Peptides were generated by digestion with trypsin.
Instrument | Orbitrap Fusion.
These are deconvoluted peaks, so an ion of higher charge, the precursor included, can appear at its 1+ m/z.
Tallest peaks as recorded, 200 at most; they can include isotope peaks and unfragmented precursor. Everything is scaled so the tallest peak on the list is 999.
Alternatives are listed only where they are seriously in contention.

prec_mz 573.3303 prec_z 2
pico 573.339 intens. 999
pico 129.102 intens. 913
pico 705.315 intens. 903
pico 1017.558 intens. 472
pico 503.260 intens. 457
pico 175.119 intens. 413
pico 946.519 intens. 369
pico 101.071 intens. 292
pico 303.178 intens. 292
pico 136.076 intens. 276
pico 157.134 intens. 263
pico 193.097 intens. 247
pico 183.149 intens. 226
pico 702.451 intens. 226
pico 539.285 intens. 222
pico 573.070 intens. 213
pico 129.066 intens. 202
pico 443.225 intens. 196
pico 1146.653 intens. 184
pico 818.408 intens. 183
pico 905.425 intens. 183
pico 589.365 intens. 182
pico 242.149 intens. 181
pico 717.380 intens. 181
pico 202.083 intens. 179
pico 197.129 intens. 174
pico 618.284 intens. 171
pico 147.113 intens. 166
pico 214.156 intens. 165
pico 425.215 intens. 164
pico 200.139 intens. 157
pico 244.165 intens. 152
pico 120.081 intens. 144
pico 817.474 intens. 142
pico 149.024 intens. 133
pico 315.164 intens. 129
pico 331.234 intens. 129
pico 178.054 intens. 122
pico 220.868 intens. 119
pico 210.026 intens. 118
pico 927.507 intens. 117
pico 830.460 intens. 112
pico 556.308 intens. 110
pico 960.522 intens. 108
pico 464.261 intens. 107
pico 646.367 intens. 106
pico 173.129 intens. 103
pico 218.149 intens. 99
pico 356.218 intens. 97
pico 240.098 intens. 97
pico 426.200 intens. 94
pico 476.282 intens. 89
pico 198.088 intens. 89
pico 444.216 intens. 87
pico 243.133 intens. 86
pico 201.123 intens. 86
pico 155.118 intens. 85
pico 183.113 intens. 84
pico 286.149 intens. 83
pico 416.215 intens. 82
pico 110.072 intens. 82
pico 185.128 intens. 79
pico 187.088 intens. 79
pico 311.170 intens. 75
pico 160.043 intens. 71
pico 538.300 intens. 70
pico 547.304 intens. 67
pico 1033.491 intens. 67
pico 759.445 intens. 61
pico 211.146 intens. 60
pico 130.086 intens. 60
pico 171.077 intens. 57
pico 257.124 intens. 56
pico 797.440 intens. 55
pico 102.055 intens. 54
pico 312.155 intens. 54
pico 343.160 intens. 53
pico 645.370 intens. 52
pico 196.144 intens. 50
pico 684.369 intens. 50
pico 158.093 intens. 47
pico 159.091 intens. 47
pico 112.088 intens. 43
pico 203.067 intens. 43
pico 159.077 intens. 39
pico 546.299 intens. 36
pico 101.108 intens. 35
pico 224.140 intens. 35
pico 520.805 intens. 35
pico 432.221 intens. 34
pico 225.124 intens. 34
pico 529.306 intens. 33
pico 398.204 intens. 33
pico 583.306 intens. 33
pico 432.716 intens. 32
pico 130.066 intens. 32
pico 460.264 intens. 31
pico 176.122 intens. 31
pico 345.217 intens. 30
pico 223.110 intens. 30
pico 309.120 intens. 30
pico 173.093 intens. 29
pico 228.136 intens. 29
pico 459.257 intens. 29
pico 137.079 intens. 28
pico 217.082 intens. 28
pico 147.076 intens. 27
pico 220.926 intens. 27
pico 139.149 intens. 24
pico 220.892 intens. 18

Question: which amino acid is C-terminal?
Arginine, written R.

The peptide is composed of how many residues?
Its length is 10 residues.

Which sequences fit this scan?
* KAEDLLSTLR [very strong]

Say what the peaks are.
175.119: y1, 476.282: y4, 589.365: y5, 702.451: y6, 817.474: y7, 946.519: y8, 1017.558: y9, 200.139: b2, 158.093: y1-NH3, 459.257: y4-NH3, 183.113: b2-NH3, 311.170: b3-H2O, 312.155: b3-NH3, 426.200: b4-H2O, 539.285: b5-H2O, 101.108: a1, 102.055: immonium E, 112.088: immonium R-NH3, 176.122: y1 13C

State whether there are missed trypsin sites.
The count is 1, after K1.

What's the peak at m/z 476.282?
The peak at m/z 476.282 comes from y4, that is, the last 4 residues (STLR), charge 1+.

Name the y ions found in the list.
y1, y4, y5, y6, y7, y8 and y9.